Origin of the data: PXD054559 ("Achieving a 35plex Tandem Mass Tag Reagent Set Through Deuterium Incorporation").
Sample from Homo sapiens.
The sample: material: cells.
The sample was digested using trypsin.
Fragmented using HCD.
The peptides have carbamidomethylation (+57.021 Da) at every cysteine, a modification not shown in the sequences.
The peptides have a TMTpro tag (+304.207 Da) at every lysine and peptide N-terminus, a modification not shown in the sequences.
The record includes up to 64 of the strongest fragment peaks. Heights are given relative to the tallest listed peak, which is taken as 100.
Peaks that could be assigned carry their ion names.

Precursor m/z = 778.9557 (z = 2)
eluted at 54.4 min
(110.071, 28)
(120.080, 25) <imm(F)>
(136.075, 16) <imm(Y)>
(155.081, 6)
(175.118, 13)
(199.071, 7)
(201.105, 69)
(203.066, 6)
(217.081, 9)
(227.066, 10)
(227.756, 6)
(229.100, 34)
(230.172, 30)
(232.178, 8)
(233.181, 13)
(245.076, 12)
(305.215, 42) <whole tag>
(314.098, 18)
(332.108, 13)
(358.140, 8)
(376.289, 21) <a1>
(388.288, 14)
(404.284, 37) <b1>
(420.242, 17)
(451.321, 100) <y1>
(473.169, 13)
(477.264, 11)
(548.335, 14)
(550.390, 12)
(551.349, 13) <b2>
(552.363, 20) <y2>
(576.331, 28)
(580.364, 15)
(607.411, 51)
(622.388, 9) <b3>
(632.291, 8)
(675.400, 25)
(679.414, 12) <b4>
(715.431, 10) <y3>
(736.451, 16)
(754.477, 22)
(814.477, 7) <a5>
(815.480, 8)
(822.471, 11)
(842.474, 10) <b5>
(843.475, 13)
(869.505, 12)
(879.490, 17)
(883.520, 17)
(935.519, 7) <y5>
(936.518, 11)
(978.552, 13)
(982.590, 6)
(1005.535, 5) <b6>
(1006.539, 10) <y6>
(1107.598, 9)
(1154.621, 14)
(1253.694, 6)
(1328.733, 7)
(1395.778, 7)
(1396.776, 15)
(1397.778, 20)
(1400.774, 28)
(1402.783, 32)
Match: VFAGYYTK
P(correct): 0.99
Could also be: nothing close
Modified residues: only the fixed ones | Calculated monoisotopic mass: 1555.8896 Da | Intensity explained: 30% | Bonds covered: 7 of 7 | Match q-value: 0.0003 | From protein: Procollagen-lysine,2-oxoglutarate 5-dioxygenase 2 (PLOD2, O00469) | Location: 637-644 | Protein's organism: Homo sapiens | Observed mass: 1555.897 Da | Order not shown by the fragments: none